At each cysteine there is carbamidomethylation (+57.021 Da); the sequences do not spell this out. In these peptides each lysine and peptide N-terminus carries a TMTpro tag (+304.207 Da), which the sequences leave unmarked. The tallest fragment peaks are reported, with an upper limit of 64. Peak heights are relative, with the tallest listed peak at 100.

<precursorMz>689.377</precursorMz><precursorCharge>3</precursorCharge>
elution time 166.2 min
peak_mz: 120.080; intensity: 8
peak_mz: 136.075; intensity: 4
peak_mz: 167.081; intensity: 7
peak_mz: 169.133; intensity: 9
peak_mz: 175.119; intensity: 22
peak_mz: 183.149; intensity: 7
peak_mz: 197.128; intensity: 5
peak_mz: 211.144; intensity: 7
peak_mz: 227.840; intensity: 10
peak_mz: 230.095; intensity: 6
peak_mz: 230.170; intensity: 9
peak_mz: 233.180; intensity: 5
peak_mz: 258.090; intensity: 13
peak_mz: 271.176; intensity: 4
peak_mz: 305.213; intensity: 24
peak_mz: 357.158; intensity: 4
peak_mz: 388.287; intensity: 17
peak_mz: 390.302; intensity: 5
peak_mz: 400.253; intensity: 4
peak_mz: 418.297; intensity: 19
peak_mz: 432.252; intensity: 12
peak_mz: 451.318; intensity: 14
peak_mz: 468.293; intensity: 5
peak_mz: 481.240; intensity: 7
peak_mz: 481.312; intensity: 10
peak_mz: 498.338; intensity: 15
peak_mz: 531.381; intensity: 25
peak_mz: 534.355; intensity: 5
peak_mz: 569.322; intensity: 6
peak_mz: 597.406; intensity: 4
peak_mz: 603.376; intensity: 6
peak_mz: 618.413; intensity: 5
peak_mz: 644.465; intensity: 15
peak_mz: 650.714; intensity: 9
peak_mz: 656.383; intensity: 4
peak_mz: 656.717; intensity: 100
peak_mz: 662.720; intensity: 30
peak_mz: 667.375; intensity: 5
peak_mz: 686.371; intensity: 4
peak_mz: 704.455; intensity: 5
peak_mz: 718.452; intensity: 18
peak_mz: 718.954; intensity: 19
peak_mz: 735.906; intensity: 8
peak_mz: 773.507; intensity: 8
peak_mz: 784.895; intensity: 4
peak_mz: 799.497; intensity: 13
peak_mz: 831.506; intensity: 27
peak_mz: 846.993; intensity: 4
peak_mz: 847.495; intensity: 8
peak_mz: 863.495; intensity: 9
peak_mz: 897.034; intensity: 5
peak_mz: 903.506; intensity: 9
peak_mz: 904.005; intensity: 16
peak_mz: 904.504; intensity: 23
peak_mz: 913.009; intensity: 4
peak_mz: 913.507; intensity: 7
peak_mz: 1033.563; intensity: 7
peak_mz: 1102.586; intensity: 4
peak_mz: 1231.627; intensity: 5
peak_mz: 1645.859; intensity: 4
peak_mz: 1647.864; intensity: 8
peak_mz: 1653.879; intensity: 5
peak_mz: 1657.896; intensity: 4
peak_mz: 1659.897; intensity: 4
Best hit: KES[Phospho]SDSFVPLLR
Confidence: 0.99
Close rivals: n/a
Modified residues: phosphorylation on S3 | Theoretical neutral mass: 2065.1106 Da | Intensity explained: 36% | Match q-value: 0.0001 | From protein: Polypeptide N-acetylgalactosaminyltransferase 12 (GALNT12, Q8IXK2) | Protein positions: 553-564
Identified fragments: 656.717 prec-H3PO4^3+; 831.506 y7; 305.213 tag ion; 175.119 y1; 498.338 y4; 481.312 y4-NH3; 120.080 imm(F); 735.906 b8-H3PO4^2+; 1033.563 b3; 569.322 b5-H3PO4^2+; 1231.627 y11-H3PO4; 468.293 b3-H3PO4^2+; 686.371 b7-H3PO4^2+; 597.406 y5; 271.176 y2-NH3; 784.895 b8^2+

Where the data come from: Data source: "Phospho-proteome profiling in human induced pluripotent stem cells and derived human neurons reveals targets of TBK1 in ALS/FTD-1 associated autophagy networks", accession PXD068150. The sample material stems from Homo sapiens. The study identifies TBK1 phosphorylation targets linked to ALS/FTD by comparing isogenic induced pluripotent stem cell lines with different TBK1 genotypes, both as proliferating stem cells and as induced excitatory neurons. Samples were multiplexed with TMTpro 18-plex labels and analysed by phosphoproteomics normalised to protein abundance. Proteins were digested with trypsin. Ions fragmented via HCD.